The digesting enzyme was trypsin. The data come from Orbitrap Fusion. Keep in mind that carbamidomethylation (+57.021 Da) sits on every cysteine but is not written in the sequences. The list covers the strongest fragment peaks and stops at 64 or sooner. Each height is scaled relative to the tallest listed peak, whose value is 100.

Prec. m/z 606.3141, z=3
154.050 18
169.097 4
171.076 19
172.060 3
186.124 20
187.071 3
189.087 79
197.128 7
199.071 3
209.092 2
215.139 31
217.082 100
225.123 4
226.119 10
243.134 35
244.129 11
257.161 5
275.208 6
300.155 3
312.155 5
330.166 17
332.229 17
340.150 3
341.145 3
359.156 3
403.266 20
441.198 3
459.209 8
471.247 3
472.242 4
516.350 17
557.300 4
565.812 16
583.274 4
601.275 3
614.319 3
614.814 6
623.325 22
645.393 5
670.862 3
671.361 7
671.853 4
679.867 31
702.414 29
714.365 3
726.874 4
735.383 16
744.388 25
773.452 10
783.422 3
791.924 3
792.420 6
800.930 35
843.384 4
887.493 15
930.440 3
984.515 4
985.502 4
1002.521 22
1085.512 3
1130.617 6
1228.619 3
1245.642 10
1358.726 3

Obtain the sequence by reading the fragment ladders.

With m/z 606.3141 and charge 3+, the precursor has a neutral mass of 1815.920 Da.

Starting from water plus a proton (19.018), the y series reads from the C-terminus:
y2 275.208: +256.190 = perhaps K + K
y3 332.229: +57.021 = G
y4 403.266: +71.037 = A
y5 516.350: +113.084 = L/I
y6 645.393: +129.043 = E
y7 702.414: +57.021 = G
y8 773.452: +71.038 = A
y9 887.493: +114.041 = N
y10 1002.521: +115.028 = D
y11 1130.617: +128.096 = K
y12 1245.642: +115.025 = D
y13 1358.726: +113.084 = L/I
End of the y ladder to MH+: 458.20 = a gap of unknown composition

b ions read from the N-terminal end; the starting point is a proton (1.007):
b2 217.082: +216.075 = tentatively D + T, or E + S, order unknown
b3 330.166: +113.084 = L/I
b4 459.209: +129.043 = E
b ion 930.440: +471.231 = a gap of unknown composition

Sequence with mass gaps: {216.075}LELDKDNAGELAG{256.190}. Read L as L or I.

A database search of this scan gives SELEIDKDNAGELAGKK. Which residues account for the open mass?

216.075 Da is SE, whose residues add up to 216.075.
256.190 Da is KK, whose residues add up to 256.190.
Whole peptide: calculated 1815.921 Da, measured 1815.920.

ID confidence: very strong
Ion assignments: 186.12 = internal GK, 187.07 = internal GE, 189.09 = a2, 199.07 = b2-H2O, 215.14 = internal EL-CO, 217.08 = b2, 225.12 = internal EL-H2O, 243.13 = internal EL, 244.13 = internal DK, 257.16 = internal AGK, 275.21 = y2, 300.16 = internal GEL, 312.16 = b3-H2O, 330.17 = b3, 332.23 = y3, 359.16 = internal DKD, 403.27 = y4, 441.20 = b4-H2O, 459.21 = b4, 471.25 = internal LEID, 472.24 = internal IDKD, 516.35 = y5, 557.30 = y11-NH3++, 565.81 = y11++, 614.32 = y12-H2O++, 614.81 = y12-NH3++, 623.33 = y12++, 645.39 = y6, 670.86 = y13-H2O++, 679.87 = y13++, 702.41 = y7, 735.38 = y14-H2O++, 744.39 = y14++, 773.45 = y8, 791.92 = y15-H2O++, 792.42 = y15-NH3++, 800.93 = y15++, 887.49 = y9, 930.44 = b8, 984.52 = y10-H2O, 985.50 = y10-NH3, 1002.52 = y10, 1130.62 = y11, 1228.62 = y12-NH3, 1245.64 = y12, 1358.73 = y13